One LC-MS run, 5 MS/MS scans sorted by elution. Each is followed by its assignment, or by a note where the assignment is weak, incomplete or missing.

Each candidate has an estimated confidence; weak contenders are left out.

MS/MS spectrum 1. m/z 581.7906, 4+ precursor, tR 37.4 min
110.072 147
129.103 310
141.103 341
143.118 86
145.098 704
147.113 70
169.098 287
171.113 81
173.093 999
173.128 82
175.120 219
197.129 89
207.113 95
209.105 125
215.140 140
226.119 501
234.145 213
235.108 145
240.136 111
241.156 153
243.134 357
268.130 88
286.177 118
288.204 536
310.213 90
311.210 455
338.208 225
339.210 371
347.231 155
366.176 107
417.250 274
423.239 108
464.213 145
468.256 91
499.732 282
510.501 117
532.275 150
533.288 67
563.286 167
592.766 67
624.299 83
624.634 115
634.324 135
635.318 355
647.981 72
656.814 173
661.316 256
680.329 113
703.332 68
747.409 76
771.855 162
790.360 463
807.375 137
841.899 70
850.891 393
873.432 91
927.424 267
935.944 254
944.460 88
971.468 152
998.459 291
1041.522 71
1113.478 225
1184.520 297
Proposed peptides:
1. TALPAGLSATEKADAHEEDELR 99%
Fragment ions:
110.072 147 imm(H)
129.103 310 unassigned
141.103 341 PA-CO internal
143.118 86 GL-CO internal
145.098 704 a2
147.113 70 unassigned
169.098 287 PA internal
171.113 81 GL internal
173.093 999 b2
173.128 82 unassigned
175.120 219 y1
197.129 89 unassigned
207.113 95 unassigned
209.105 125 AH internal
215.140 140 EL-CO internal
226.119 501 PAG internal
234.145 213 unassigned
235.108 145 unassigned
240.136 111 unassigned
241.156 153 unassigned
243.134 357 EL internal
268.130 88 unassigned
286.177 118 b3
288.204 536 y2
310.213 90 unassigned
311.210 455 unassigned
338.208 225 unassigned
339.210 371 unassigned
347.231 155 unassigned
366.176 107 unassigned
417.250 274 y3
423.239 108 unassigned
464.213 145 y7++
468.256 91 unassigned
499.732 282 y8++
510.501 117 y19++++
532.275 150 y4
533.288 67 unassigned
563.286 167 unassigned
592.766 67 y10++
624.299 83 y17+++
624.634 115 y17+++ M+1
634.324 135 unassigned
635.318 355 unassigned
647.981 72 y18+++
656.814 173 y11++
661.316 256 y5
680.329 113 y19+++
703.332 68 unassigned
747.409 76 unassigned
771.855 162 y13++
790.360 463 y6
807.375 137 y14++
841.899 70 unassigned
850.891 393 y15++
873.432 91 unassigned
927.424 267 y7
935.944 254 y17++
944.460 88 unassigned
971.468 152 y18++
998.459 291 y8
1041.522 71 unassigned
1113.478 225 y9
1184.520 297 y10

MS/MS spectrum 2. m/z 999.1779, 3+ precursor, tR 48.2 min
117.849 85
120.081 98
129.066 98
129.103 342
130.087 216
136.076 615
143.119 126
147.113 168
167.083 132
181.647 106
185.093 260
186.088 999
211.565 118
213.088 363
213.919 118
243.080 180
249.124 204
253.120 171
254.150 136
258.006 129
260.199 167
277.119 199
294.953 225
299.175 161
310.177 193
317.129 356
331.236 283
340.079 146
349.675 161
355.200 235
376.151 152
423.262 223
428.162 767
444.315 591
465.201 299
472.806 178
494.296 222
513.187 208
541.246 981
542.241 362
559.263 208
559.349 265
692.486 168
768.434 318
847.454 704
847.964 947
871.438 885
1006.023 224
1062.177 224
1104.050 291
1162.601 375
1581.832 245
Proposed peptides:
1. EMGQLIVQSAEDPEKSESHVIQDIALK with an M+1 precursor 85%
2. other 15%
Fragment ions:
117.849 85 unassigned
120.081 98 unassigned
129.066 98 unassigned
129.103 342 y1-H2O
130.087 216 y1-NH3
136.076 615 unassigned
143.119 126 unassigned
147.113 168 y1
167.083 132 unassigned
181.647 106 unassigned
185.093 260 unassigned
186.088 999 unassigned
211.565 118 unassigned
213.088 363 unassigned
213.919 118 unassigned
243.080 180 b2-H2O
249.124 204 unassigned
253.120 171 unassigned
254.150 136 unassigned
258.006 129 unassigned
260.199 167 y2
277.119 199 unassigned
294.953 225 unassigned
299.175 161 GQL internal
310.177 193 unassigned
317.129 356 MGQ internal
331.236 283 y3
340.079 146 unassigned
349.675 161 unassigned
355.200 235 PEK internal
376.151 152 unassigned
423.262 223 unassigned
428.162 767 b4-H2O
444.315 591 y4
465.201 299 unassigned
472.806 178 unassigned
494.296 222 unassigned
513.187 208 unassigned
541.246 981 b5-H2O
542.241 362 unassigned
559.263 208 b5
559.349 265 y5
692.486 168 unassigned
768.434 318 unassigned
847.454 704 y15++
847.964 947 y15++ M+1
871.438 885 unassigned
1006.023 224 unassigned
1062.177 224 unassigned
1104.050 291 y20-NH3++
1162.601 375 unassigned
1581.832 245 unassigned

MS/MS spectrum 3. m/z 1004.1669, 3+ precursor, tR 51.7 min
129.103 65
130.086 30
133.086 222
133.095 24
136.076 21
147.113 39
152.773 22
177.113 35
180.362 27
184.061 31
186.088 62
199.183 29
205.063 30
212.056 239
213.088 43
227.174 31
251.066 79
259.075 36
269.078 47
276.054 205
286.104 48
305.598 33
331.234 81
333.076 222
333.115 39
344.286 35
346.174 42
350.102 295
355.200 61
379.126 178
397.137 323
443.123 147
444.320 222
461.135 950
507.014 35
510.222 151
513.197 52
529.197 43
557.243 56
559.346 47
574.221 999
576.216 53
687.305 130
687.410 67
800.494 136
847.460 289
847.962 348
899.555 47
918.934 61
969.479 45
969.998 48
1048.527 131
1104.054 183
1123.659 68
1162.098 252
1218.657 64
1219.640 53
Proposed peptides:
1. EM[+15.9949]GQLIVQSAEDPEKSESHVIQDIALK 90%
Fragment ions:
129.103 65 y1-H2O
130.086 30 y1-NH3
133.086 222 unassigned
133.095 24 unassigned
136.076 21 unassigned
147.113 39 y1
152.773 22 unassigned
177.113 35 unassigned
180.362 27 unassigned
184.061 31 unassigned
186.088 62 unassigned
199.183 29 unassigned
205.063 30 unassigned
212.056 239 unassigned
213.088 43 b2-CH4SO
227.174 31 unassigned
251.066 79 unassigned
259.075 36 b2-H2O
269.078 47 unassigned
276.054 205 unassigned
286.104 48 unassigned
305.598 33 unassigned
331.234 81 y3
333.076 222 unassigned
333.115 39 unassigned
344.286 35 unassigned
346.174 42 unassigned
350.102 295 unassigned
355.200 61 PEK internal
379.126 178 unassigned
397.137 323 unassigned
443.123 147 unassigned
444.320 222 y4
461.135 950 unassigned
507.014 35 unassigned
510.222 151 unassigned
513.197 52 unassigned
529.197 43 unassigned
557.243 56 b5-H2O
559.346 47 y5
574.221 999 unassigned
576.216 53 unassigned
687.305 130 unassigned
687.410 67 y6
800.494 136 y7
847.460 289 y15++
847.962 348 y15++ M+1
899.555 47 y8
918.934 61 unassigned
969.479 45 y17++
969.998 48 unassigned
1048.527 131 y19++
1104.054 183 y20-NH3++
1123.659 68 y10
1162.098 252 y21++
1218.657 64 y22++
1219.640 53 unassigned

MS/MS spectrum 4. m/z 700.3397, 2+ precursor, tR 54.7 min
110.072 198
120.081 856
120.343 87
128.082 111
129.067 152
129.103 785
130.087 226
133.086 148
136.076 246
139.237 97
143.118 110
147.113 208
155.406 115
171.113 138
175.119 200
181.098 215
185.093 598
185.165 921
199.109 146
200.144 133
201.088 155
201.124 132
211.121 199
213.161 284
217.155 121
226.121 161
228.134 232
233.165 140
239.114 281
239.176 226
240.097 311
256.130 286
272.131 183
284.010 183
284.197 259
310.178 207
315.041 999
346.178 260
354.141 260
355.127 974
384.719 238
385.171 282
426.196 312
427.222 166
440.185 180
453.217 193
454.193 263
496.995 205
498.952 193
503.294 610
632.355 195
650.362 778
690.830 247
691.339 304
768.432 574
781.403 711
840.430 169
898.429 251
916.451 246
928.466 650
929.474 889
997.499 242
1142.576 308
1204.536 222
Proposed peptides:
1. QQDVFMFLTNR with an M+1 precursor 65%
2. Q[+0.9840]QDVFMFLTNR 15%
3. QQ[+0.9840]DVFMFLTNR 5%
Fragment ions (best match):
110.072 198 unassigned
120.081 856 imm(F)
120.343 87 unassigned
128.082 111 unassigned
129.067 152 unassigned
129.103 785 unassigned
130.087 226 unassigned
133.086 148 unassigned
136.076 246 unassigned
139.237 97 unassigned
143.118 110 unassigned
147.113 208 unassigned
155.406 115 unassigned
171.113 138 unassigned
175.119 200 y1
181.098 215 unassigned
185.093 598 unassigned
185.165 921 unassigned
199.109 146 unassigned
200.144 133 unassigned
201.088 155 unassigned
201.124 132 unassigned
211.121 199 unassigned
213.161 284 unassigned
217.155 121 unassigned
226.121 161 unassigned
228.134 232 unassigned
233.165 140 unassigned
239.114 281 b2-H2O
239.176 226 unassigned
240.097 311 b2-NH3
256.130 286 unassigned
272.131 183 y2-NH3
284.010 183 unassigned
284.197 259 unassigned
310.178 207 unassigned
315.041 999 unassigned
346.178 260 unassigned
354.141 260 b3-H2O
355.127 974 b3-NH3
384.719 238 unassigned
385.171 282 unassigned
426.196 312 unassigned
427.222 166 unassigned
440.185 180 unassigned
453.217 193 unassigned
454.193 263 b4-NH3
496.995 205 unassigned
498.952 193 unassigned
503.294 610 y4
632.355 195 y5-H2O
650.362 778 y5
690.830 247 unassigned
691.339 304 precursor-NH3++
768.432 574 unassigned
781.403 711 y6
840.430 169 unassigned
898.429 251 unassigned
916.451 246 unassigned
928.466 650 y7
929.474 889 y7 M+1
997.499 242 unassigned
1142.576 308 y9
1204.536 222 unassigned

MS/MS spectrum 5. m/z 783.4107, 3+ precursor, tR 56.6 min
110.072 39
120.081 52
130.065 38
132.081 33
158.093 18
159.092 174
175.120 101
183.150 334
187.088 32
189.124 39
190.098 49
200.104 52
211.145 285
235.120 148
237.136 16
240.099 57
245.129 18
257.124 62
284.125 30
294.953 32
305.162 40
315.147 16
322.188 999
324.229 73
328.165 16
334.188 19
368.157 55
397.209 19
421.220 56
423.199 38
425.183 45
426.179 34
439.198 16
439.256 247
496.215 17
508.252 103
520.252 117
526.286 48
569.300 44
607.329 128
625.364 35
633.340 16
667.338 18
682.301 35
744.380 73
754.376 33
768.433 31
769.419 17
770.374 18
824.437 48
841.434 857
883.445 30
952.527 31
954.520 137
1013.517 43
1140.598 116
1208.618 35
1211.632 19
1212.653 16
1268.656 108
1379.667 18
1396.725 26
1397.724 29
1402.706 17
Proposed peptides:
1. PLLDSVAQQQGAWLPHVADFR 99%
Fragment ions:
110.072 39 imm(H)
120.081 52 imm(F)
130.065 38 unassigned
132.081 33 unassigned
158.093 18 y1-NH3
159.092 174 imm(W)
175.120 101 y1
183.150 334 a2
187.088 32 unassigned
189.124 39 unassigned
190.098 49 unassigned
200.104 52 AQ internal
211.145 285 b2
235.120 148 PH internal
237.136 16 HV internal
240.099 57 unassigned
245.129 18 unassigned
257.124 62 QQ internal
284.125 30 unassigned
294.953 32 unassigned
305.162 40 y2-NH3
315.147 16 GAW internal
322.188 999 y2
324.229 73 b3
328.165 16 AQQ internal
334.188 19 PHV internal
368.157 55 unassigned
397.209 19 unassigned
421.220 56 y7++
423.199 38 HVAD internal
425.183 45 unassigned
426.179 34 unassigned
439.198 16 unassigned
439.256 247 b4
496.215 17 unassigned
508.252 103 y4
520.252 117 PHVAD internal
526.286 48 b5
569.300 44 unassigned
607.329 128 unassigned
625.364 35 b6
633.340 16 unassigned
667.338 18 unassigned
682.301 35 unassigned
744.380 73 y6
754.376 33 y13-NH3++
768.433 31 unassigned
769.419 17 unassigned
770.374 18 unassigned
824.437 48 unassigned
841.434 857 y7
883.445 30 unassigned
952.527 31 unassigned
954.520 137 y8
1013.517 43 unassigned
1140.598 116 y9
1208.618 35 unassigned
1211.632 19 y10
1212.653 16 unassigned
1268.656 108 y11
1379.667 18 unassigned
1396.725 26 y12
1397.724 29 y12 M+1
1402.706 17 unassigned

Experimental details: The sample material stems from Homo sapiens. The peptides result from digestion with trypsin. Peptide fragmentation: HCD.